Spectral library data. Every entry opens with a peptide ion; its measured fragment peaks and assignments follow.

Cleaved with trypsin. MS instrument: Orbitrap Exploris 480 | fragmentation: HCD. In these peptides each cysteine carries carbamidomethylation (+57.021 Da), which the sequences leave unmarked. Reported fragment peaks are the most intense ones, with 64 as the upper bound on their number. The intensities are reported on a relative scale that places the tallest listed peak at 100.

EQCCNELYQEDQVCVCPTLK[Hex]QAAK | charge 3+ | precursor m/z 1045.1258
110.0711 13
129.0656 37
133.0428 75 imm C(cam)
136.0755 22 imm Y
147.0763 14
147.1123 15 y1
226.1184 21
232.1112 14 int(VC-CO)
240.0978 34 b2-H2O
244.0925 26 int(NE)
258.1084 34 b2
260.1062 21 int(VC)
289.1867 16 y3
292.1292 17 int(YQ)
321.0685 13 int(CC)
333.1550 26
373.1347 23 int(QED)
400.1276 57 b3-H2O
404.1227 15 int(CNE)
417.2452 21 y4
431.2360 15
435.1113 15 int(CCN)
509.7919 22 y8^2
564.1533 23 int(CCNE)
589.8089 21 y9^2
616.3147 14
675.1893 14 b5-NH3
677.2375 14
707.3942 26 y5
719.3586 27 y11^2
776.3470 17
800.8372 13
803.2440 71 b6-H2O
820.3758 16
821.2567 15 b6
890.4263 14 y14^2
934.3395 14 b7
939.4079 19
946.3530 14
955.4575 14
974.3580 25
983.4368 19
995.9072 16
1000.5691 19 y8-H2O
1004.4186 30
1010.4777 22 y16-NH3^2
1013.4265 57
1018.5773 100 y8
1023.4189 19
1035.9410 18
1036.4286 13
1087.4393 19
1096.5249 13
1100.5138 26 y17^2
1115.4248 15
1116.4314 20
1157.5570 19
1160.5994 17 y9-H2O
1178.6089 76 y9
1277.6815 29 y10
1420.6971 15
1437.7067 63 y11
1536.7747 22 y12
1644.7207 15
Est. probability: 90%

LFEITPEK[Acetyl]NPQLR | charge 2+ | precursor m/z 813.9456
110.0505 2
110.0712 3
113.7300 5
120.0804 11 imm F
124.9575 2
129.1019 11
130.0648 4
131.4591 2
132.4379 2
136.0753 3
138.8791 1
159.0914 7
170.0594 1
175.1188 8 y1
197.1282 3 int(IT-H2O)
215.1389 8 int(IT)
227.1020 2 int(PE)
228.1343 4
233.1642 25 a2
242.1850 1
243.1331 3 int(EI)
261.1595 30 b2
277.1182 7 int(FE)
282.1443 2
299.1709 10
301.1296 2
326.1695 7
362.2068 4 a3
390.2014 30 b3
446.2281 3
446.2692 2
455.2275 2
473.2390 4
491.2486 6 int(FEIT)
496.2866 3 y4-NH3
503.2851 4 b4
512.2815 21 y8^2
513.3133 11 y4
545.3389 2
562.8036 8 y9^2
602.3600 2
603.3605 2
603.8079 3
627.3564 7 y5
667.8565 2
673.3993 3
786.3994 2
797.4617 7 y6
830.4260 4 b7
833.4239 4
926.5055 4 y7
1006.5320 2 y8-NH3
1023.5556 100 y8
1080.5717 4
1124.6023 37 y9
1205.6075 7
1237.6854 12 y10
1366.7278 9 y11
Est. probability: 90%

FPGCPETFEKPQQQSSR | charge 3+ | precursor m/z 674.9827
120.0806 45 imm F
129.1020 38
133.0427 11 imm C(cam)
155.0811 10 int(PG)
173.1282 3
175.1185 5 y1
199.1075 5 int(PE-CO)
217.1332 19 a2
218.0591 5 int(GC)
224.1025 3
226.1182 4 int(PQ)
227.1023 9 int(PE)
240.1340 10 int(EK-H2O)
245.1281 11 b2
249.1232 3 int(TF)
258.1449 2 int(EK)
287.1168 16
302.1494 8 b3
310.1394 3 int(PET-H2O)
315.1116 39 int(PGC)
319.1760 6
328.1499 9 int(PET)
349.1827 5 y3
371.1706 4
378.1643 3 int(ETF)
407.1953 4 y7-NH3^2
415.7085 25 y7^2
434.1846 15 a4
462.1796 15 b4
475.2175 3 int(PETF)
477.2403 6 y4
479.7559 10 y8^2
521.2573 6
541.2053 4 int(PGCPE)
544.2771 3 y9^2
574.6005 6 y14^3
604.2614 9 int(PETFE)
605.3032 11 y5
617.8110 6 y10^2
625.9589 45 y16^3
668.3353 15 y11^2
723.8513 3 y12-H2O^2
732.3556 10 int(PETFEK)
733.3585 15 y6
771.3125 4 b7-H2O
772.3796 7 y13-H2O^2
772.8738 8 y13-NH3^2
781.3826 95 y13^2
789.3223 4 b7
813.3848 4 y7-NH3
830.4099 100 y7
852.8878 3 y14-NH3^2
861.3980 10 y14^2
881.4009 3 b15^2
889.9083 36 y15^2
918.3660 4
938.4349 13 y16^2
958.5041 16 y8
1046.4583 3
1065.4321 5 b9
1087.5469 11 y9
1234.6138 7 y10
1335.6625 6 y11
1561.7585 4 y13
Est. probability: 99%

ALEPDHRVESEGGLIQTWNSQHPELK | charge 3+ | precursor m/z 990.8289
110.0710 7 imm H
110.1674 8
110.1713 10
129.1022 8 y1-H2O
157.1331 37 a2
175.1186 8
185.1283 43 b2
227.1027 9 int(EP)
260.1974 18 y2
314.1717 7 b3
486.2917 80 y4
532.7415 11
589.2862 19
620.3137 12 y10^2
623.3533 20 y5
630.3692 15
645.8264 7
684.3435 13 y11^2
689.3215 67 b13^2
709.8594 11
731.8678 45 y12-H2O^2
736.8676 8 b14-H2O^2
745.8651 72 b14^2
788.9138 8 y13-NH3^2
799.4082 7
802.4063 42 b15^2
810.9244 9
817.4190 49 y14-NH3^2
835.4316 21
838.4450 16 y7
852.9459 7
866.4366 27 b16^2
881.0975 7
886.4455 7 y23^3
886.7788 17 y23^3 iso1
894.9456 7
907.9575 9 b17-H2O^2
916.9660 20 b17^2
931.5018 8
942.8907 11
952.4829 35 y8
973.5207 100
974.5108 15
985.1563 32 prec-NH3^3
1138.5551 32 y9
1174.5778 9 b21^2
1221.5981 7 y10-H2O
1223.1245 13 y21^2
1229.1100 8
1239.6090 49 y10
1243.1006 16 b22^2
1263.5985 10 b11
1320.6388 11 b12
1329.1556 27 y23^2
1350.6562 13 y11-NH3
1367.6730 32 y11
1377.6484 12 b13
1394.1823 11
1413.1912 10
1418.7161 7
1480.7482 7 y12
1481.7538 13 y12 iso1
1490.7280 18 b14
1603.8044 14 b15
Est. probability: 99%